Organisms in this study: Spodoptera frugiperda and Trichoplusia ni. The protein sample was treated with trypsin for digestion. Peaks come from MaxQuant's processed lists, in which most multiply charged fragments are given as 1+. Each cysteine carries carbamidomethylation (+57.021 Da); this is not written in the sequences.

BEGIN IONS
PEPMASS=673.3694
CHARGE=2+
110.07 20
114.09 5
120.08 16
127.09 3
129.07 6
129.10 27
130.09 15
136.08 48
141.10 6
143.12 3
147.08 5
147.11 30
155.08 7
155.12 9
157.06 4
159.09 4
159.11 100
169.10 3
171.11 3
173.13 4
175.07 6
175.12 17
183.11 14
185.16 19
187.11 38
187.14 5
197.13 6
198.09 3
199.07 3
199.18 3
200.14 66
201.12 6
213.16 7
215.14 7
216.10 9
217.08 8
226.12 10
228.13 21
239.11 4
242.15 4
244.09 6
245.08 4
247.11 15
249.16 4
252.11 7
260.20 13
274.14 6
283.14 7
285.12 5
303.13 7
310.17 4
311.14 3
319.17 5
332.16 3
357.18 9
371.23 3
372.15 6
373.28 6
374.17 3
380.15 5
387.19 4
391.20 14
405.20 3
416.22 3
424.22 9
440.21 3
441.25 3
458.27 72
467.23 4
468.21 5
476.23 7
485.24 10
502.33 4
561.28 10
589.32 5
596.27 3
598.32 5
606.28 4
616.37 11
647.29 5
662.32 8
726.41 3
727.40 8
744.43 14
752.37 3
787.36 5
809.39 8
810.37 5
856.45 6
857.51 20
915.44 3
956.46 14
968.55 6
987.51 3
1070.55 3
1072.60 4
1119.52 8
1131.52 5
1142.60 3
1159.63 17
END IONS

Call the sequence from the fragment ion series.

The precursor is at m/z 673.3694, its charge is 2+, and its neutral mass is 1344.724 Da.

y series, C-terminal residue first, counted from water plus a proton (19.018):
y1 147.11: +128.09 = K
y2 260.20: +113.09 = L/I
y3 373.28: +113.08 = L/I
y4 502.33: +129.05 = E
y5 616.37: +114.04 = N
y6 744.43: +128.06 = Q
y7 857.51: +113.08 = L/I
y9 1072.60: +215.09 = maybe N + T, or Q + S; order not shown
y10 1159.63: +87.03 = S
Beyond the last y ion, up to the whole peptide (MH+): 186.10 = maybe S + V; order not shown

b series, N-terminal residue first, counted from a proton (1.007):
b2 187.11: +186.10 = maybe S + V; order not shown
b3 274.14: +87.03 = S

These singly charged ions give only part of the sequence: <186.10>S<215.09>LQNELLK. I and L are not distinguished.

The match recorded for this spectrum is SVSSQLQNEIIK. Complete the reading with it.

SV accounts for the 186.10 gap (calc. 186.100).
SQ accounts for the 215.09 gap (calc. 215.091).
The whole peptide comes to 1344.725 Da, against 1344.724 measured.

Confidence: 0.99
Assignments:
129.10,y1-18
130.09,y1-17
147.11,y1
159.11,a2
169.10,b2-18
187.11,b2
260.20,y2
274.14,b3
285.12,SSQ-18 internal
303.13,SSQ internal
357.18,NEI internal
372.15,QNE internal
373.28,y3
416.22,SSQL internal
485.24,LQNE internal
502.33,y4
616.37,y5
726.41,y6-18
727.40,y6-17
744.43,y6
857.51,y7
968.55,y8-17
1072.60,y9
1142.60,y10-17
1159.63,y10